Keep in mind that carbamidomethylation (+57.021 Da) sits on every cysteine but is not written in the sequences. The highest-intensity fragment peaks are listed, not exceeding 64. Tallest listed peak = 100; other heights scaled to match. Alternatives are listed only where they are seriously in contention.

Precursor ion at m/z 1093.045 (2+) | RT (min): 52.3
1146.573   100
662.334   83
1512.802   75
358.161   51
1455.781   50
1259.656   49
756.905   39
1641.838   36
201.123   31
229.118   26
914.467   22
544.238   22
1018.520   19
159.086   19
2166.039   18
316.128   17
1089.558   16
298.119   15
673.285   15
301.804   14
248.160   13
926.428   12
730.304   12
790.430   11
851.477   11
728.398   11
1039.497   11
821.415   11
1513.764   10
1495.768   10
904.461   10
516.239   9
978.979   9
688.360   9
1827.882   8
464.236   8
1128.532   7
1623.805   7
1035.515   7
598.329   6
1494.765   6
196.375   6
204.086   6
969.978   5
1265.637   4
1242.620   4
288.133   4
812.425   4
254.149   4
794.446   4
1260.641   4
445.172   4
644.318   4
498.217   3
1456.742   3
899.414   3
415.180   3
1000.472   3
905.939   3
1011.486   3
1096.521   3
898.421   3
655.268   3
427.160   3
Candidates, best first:
#1 DIEWEGPVLGANNKPTSETK (99%)
Chemical formula: C95H149N25O34 | Theoretical neutral mass: 2184.0699 Da | Bonds covered: 15 of 19 | Observed mass: 2184.075 Da | Termini: one end was not made by the enzyme | Residues whose order the peaks leave open: P7-V8, P15-T16, S17-E18, T19-K20
What each peak is:
201.12,a(2)
229.12,b(2)
248.16,y(2)
254.15,internal GPV
288.13,internal EW-CO
298.12,internal EW-H2O
316.13,internal EW
358.16,b(3)
415.18,internal PTSE
427.16,internal EWE-H2O
445.17,internal EWE
464.24,y(4)
544.24,b(4)
644.32,y(6)-H2O
655.27,b(5)-H2O
662.33,y(6)
673.29,b(5)
728.40,y(14)^2
730.30,b(6)
756.91,y(15)^2
790.43,y(7)
812.43,y(16)-H2O^2
821.42,y(16)^2
904.46,y(8)
905.94,y(17)-NH3^2
914.47,y(17)^2
926.43,b(8)
969.98,y(18)-H2O^2
978.98,y(18)^2
1011.49,b(19)-NH3^2
1018.52,y(9)
1035.52,y(19)^2
1039.50,b(9)
1089.56,y(10)
1096.52,b(10)
1146.57,y(11)
1242.62,y(12)-NH3
1259.66,y(12)
1455.78,y(14)
1494.77,y(15)-H2O
1495.77,y(15)-NH3
1512.80,y(15)
1623.81,y(16)-H2O
1641.84,y(16)

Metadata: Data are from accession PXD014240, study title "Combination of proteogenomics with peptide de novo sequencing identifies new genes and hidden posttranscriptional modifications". The sample was taken from Sordaria macrospora. Sample conditions: strain: R19027 (wild type); genotype: wild type; genome: PRJNA391581; material: mycelium; time: 7 days; medium: BMM liquid medium; method: trypsin digestion, pH 8. The proteins had been digested by trypsin.